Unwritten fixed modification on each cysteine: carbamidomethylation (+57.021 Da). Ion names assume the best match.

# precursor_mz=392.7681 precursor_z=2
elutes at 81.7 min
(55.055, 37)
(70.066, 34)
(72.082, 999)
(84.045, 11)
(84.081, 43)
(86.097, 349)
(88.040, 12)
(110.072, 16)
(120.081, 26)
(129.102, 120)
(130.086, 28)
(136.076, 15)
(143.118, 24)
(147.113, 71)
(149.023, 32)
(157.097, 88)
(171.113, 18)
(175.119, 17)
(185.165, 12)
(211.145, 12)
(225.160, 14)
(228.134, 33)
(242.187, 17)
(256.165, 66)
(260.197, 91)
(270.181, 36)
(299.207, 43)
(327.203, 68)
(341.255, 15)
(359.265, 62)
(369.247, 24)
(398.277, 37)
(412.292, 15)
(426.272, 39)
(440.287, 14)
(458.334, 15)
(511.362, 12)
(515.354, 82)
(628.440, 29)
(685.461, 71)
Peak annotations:
y1 +K 147.113
y2 +L 260.197
y3 +V 359.265
y4 +V 458.334
y5 +G 515.354
y6 +L 628.440
y7 +G 685.461
b2 +VG 157.097
b3 +L 270.181
b4 +G 327.203
b5 +V 426.272
y1-NH3 130.086
y3-H2O 341.255
a2 129.102
a3 242.187
a4 299.207
a5 398.277
internal-GL-CO 143.118
internal-GL 171.113
internal-GLG 228.134
internal-GVV 256.165
internal-LGVV 369.247
V immonium 72.082
K-NH3 immonium 84.081
L/I immonium 86.097
Candidate: VGLGVVLK (firm)
Formula: C37H69N9O9; Mass error: -0.2 ppm; Explained intensity: 90%; Bond coverage: 7 of 7; Observed mass: 783.522 Da

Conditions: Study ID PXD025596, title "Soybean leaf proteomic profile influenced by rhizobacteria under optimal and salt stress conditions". The sample analysed here came from Glycine max. Sample conditions: material: leaf; setting: growth chamber, vermiculite; time: 28 days after planting. The enzyme used for digestion was trypsin. Data were collected on Q Exactive HF.